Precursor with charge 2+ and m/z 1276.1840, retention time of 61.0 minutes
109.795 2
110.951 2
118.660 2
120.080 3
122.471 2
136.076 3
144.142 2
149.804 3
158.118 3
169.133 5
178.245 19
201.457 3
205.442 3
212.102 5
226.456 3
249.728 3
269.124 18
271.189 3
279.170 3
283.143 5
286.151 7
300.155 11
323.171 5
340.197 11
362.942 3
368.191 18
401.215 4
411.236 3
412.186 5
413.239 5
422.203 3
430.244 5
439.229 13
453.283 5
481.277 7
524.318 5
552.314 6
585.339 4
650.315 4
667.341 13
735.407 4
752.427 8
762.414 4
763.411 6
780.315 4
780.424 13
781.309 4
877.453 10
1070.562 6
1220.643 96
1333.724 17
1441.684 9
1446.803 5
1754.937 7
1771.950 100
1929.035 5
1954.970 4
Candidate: IGELPNGVPNNLIPFVTQTAMGIR
Match probability: 90%
Chemical formula: C114H187N31O33S; Monoisotopic mass: 2550.3628 Da; Mass error: -3.7 ppm; Share of listed intensity explained: 63%; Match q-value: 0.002; Protein match: UDP-glucose 4-epimerase (galE, A0A2D3LLG2); Location: 194-217; Organism: Prevotella intermedia; Neutral mass: 2550.353 Da
Fragment assignments:
120.080  imm F
212.102  int(PN)
269.124  int(PNG)
300.155  b3
368.191  int(PNGV)
413.239  b4
439.229  int(PNNL)
552.314  int(PNNLI)
752.427  a8
762.414  b8-H2O
780.424  b8
877.453  y8
1220.643  y11
1333.724  y12
1446.803  y13
1771.950  y16

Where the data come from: Organism: Prevotella intermedia ATCC 25611 = DSM 20706. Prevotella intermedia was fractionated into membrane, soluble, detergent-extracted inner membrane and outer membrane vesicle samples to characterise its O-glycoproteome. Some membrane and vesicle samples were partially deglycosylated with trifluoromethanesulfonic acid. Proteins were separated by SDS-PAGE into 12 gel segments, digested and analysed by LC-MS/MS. Experimental condition: strain: ATCC 25611. The proteins had been digested by trypsin. Instrument: Orbitrap Fusion Lumos.